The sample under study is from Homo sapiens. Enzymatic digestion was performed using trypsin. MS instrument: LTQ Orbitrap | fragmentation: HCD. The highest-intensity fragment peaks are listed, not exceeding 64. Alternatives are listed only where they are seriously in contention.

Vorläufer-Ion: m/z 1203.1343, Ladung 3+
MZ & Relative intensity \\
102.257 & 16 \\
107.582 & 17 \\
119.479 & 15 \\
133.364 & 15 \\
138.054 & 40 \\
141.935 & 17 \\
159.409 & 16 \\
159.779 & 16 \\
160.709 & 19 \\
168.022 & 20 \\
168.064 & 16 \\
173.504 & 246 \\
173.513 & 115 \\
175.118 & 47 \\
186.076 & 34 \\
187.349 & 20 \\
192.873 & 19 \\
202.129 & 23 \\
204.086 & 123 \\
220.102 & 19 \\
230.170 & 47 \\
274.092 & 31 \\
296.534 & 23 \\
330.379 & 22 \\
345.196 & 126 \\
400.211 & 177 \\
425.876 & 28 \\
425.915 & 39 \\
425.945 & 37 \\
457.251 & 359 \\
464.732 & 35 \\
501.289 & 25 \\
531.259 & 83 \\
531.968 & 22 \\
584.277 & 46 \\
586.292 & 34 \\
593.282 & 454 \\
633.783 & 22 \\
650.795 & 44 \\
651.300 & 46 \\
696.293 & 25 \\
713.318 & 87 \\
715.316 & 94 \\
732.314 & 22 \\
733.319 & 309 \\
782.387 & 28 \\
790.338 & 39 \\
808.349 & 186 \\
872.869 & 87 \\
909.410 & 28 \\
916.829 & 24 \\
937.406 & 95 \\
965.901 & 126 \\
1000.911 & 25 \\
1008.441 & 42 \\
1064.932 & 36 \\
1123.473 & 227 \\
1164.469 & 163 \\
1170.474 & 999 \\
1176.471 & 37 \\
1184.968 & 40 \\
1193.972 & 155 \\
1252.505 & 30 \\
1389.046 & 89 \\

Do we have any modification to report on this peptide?
Yes, it is modified: a TMT 6/10/11-plex tag on the N-terminus and phosphorylation on S13.

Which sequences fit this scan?
[+229.1629]-DGESDGFADEEES[+79.9663]GEEGEEDQEEGREPGAGR, 99%

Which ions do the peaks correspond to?
1170.47 parent-H3PO4^3+, 593.28 y11^2+, 457.25 y5, 733.32 b5, 1123.47 b9, 808.35 y15^2+, 400.21 y8^2+, 1193.97 y22-H3PO4^2+, 345.20 b1, 965.90 y18^2+, 937.41 b7, 715.32 y13^2+, 1389.05 y26-H3PO4^2+, 872.87 y16^2+, 531.26 b3, 230.17 intact tag, 175.12 y1, 651.30 y12^2+ isotope, 584.28 y11-H2O^2+, 650.80 y12^2+, 1008.44 b8, 790.34 b6, 1064.93 y20-H3PO4^2+, 464.73 y9^2+, 586.29 y6, 1252.51 b10, 782.39 y8-NH3, 909.41 a7